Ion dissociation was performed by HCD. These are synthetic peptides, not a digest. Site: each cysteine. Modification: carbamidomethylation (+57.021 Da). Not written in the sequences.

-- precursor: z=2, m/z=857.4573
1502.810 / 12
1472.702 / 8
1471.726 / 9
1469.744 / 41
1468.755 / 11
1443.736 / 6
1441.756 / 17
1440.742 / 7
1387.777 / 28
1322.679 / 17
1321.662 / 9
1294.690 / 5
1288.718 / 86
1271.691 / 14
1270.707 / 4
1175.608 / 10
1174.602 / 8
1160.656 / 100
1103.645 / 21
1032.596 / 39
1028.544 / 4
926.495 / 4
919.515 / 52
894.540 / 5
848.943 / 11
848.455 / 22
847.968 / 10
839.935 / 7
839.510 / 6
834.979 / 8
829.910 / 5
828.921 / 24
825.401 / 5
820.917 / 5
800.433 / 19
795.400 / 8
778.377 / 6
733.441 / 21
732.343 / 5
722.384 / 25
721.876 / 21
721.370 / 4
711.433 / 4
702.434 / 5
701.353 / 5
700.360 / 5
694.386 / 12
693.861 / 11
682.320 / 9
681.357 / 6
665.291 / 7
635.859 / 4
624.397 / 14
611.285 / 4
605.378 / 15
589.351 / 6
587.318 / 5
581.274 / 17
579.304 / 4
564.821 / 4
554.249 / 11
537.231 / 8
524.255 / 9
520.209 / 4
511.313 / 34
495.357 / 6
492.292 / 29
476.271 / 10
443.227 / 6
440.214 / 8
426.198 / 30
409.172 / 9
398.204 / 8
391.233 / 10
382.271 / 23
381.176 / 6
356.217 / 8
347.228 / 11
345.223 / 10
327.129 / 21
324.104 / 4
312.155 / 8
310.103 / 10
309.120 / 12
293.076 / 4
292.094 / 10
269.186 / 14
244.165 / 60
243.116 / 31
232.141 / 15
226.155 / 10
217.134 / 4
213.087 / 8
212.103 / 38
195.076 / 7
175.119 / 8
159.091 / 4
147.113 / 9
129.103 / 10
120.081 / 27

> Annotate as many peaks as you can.
120.081,immonium F
159.091,immonium W
175.119,y1
195.076,b2-NH3
212.103,b2
213.087,internal PD
232.141,y2
309.120,b3-H2O
310.103,b3-NH3
312.155,internal PDV
327.129,b3
345.223,y3
398.204,a4
409.172,b4-NH3
426.198,b4
440.214,internal PDVQ
492.292,y4
537.231,b5-NH3
554.249,b5
605.378,y5
611.285,b6
665.291,b7-NH3
682.320,b7
694.386,y12 2+
733.441,y6
778.377,b8-NH3
795.400,b8
800.433,y14 2+
848.455,precursor-H2O 2+
848.943,precursor-NH3 2+
919.515,y7
1032.596,y8
1103.645,y9
1160.656,y10
1271.691,y11-NH3
1288.718,y11
1387.777,y12
1502.810,y13

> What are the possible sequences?
NPDVQGALWQIFLGR - 99%

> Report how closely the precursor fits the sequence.
The error is +0.1 ppm, given a calculated m/z of 857.4572.